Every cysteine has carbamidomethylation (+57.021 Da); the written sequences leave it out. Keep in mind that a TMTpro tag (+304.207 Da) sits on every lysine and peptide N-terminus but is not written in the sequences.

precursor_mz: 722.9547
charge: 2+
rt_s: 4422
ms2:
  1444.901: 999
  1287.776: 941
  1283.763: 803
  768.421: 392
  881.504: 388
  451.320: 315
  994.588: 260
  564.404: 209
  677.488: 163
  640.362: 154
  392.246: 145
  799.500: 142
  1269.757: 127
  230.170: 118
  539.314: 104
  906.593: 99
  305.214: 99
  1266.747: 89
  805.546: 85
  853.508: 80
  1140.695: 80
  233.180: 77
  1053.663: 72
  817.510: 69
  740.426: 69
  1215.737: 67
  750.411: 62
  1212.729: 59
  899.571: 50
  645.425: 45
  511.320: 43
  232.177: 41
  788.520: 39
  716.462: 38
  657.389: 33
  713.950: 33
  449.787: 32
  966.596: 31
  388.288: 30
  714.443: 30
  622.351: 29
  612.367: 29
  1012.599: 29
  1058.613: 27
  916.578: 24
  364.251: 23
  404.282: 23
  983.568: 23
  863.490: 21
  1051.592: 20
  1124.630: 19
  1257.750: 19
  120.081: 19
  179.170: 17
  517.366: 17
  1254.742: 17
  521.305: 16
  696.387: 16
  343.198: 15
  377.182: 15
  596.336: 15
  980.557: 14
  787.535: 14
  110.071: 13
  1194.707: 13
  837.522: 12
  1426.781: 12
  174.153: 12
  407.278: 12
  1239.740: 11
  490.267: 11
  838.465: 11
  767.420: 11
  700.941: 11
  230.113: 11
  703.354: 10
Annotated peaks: y1 = 451.32, y2 = 564.40, y3 = 677.49, y4 = 805.55, y5 = 906.59, y6 = 1053.66, b1 = 392.25, b2 = 539.31, b3 = 640.36, b4 = 768.42, b5 = 881.50, b6 = 994.59, y4-H2O = 787.54, y4-NH3 = 788.52, b2-H2O = 521.31, b3-H2O = 622.35, b4-H2O = 750.41, b5-H2O = 863.49, a1 = 364.25, a2 = 511.32, a3 = 612.37, a4 = 740.43, a5 = 853.51, a6 = 966.60, prec-H2O^2 = 713.95, prec-NH3^2 = 714.44, prec = 1444.90, int. TQL = 343.20, int. FTQ = 377.18, int. FTQL = 490.27, immonium F = 120.08, whole tag = 305.21
Rank 1: SFTQLLK
Certainty: 99%
Modified residues: only the fixed ones; Elemental formula: C55[13C]14H115N11[15N]4O17; Monoisotopic mass: 1443.8946 Da; Precursor error: +0.1 ppm; Share of listed intensity explained: 55%; Neutral mass: 1443.895 Da; Residues whose order the peaks leave open: none

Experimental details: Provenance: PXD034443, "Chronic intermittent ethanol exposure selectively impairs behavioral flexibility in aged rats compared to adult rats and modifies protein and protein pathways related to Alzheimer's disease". Biological source: Rattus norvegicus. Experimental condition: material: hippocampus; time: aged (70 weeks old at start); tmt mix: ethanol gavage and water gavage rats; fraction: 20. Enzyme used for proteolysis: trypsin. The spectra were recorded on Q Exactive HF.